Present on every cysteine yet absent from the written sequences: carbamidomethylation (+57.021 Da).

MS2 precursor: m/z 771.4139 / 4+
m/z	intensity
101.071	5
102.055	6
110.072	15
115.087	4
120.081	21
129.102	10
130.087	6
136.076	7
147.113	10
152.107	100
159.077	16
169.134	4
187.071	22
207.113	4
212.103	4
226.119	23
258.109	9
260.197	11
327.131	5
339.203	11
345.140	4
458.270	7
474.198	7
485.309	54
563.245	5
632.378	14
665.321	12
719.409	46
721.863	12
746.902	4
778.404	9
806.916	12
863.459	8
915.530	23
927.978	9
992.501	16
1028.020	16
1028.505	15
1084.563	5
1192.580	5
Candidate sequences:
* DAASFAPLHNPAHLIGIEEALK(+68.03)SFPQLK, probability 99%
Elemental formula: C143H220N36O40 | Calculated monoisotopic mass: 3081.6288 Da | Error: -0.7 ppm | Bonds covered: 19 of 27 | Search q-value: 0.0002 | Protein match: Acetate kinase (ackA, P0A6A5) | Position in protein: 115-142 | Species: Escherichia coli | Neutral mass: 3081.626 Da
Peak labels:
101.071	5	imm(Q)
102.055	6	imm(E)
110.072	15	imm(H)
115.087	4	unassigned
120.081	21	imm(F)
129.102	10	y1-18
130.087	6	y1-17
136.076	7	unassigned
147.113	10	y1
152.107	100	unassigned
159.077	16	a2
169.134	4	unassigned
187.071	22	b2
207.113	4	unassigned
212.103	4	int. NP
226.119	23	int. PQ
258.109	9	b3
260.197	11	y2
327.131	5	b4-18
339.203	11	int. PQL
345.140	4	b4
458.270	7	y7(2+)
474.198	7	b5-18
485.309	54	y4
563.245	5	b6
632.378	14	y5
665.321	12	b13(2+)
719.409	46	y6
721.863	12	b14(2+)
746.902	4	unassigned
778.404	9	b15(2+)
806.916	12	b16(2+)
863.459	8	b17(2+)
915.530	23	y7
927.978	9	b18(2+)
992.501	16	b19(2+)
1028.020	16	b20(2+)
1028.505	15	unassigned
1084.563	5	b21(2+)
1192.580	5	b12

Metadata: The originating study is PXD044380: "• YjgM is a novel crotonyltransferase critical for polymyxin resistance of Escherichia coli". Taxonomy: Escherichia coli. Conditions of this sample: material: whole-cell protein; genotype: wild type; extract: crotonyl-lysine peptide enrichment. Enzymatic digestion was performed using trypsin. Instrument: Q Exactive, HCD.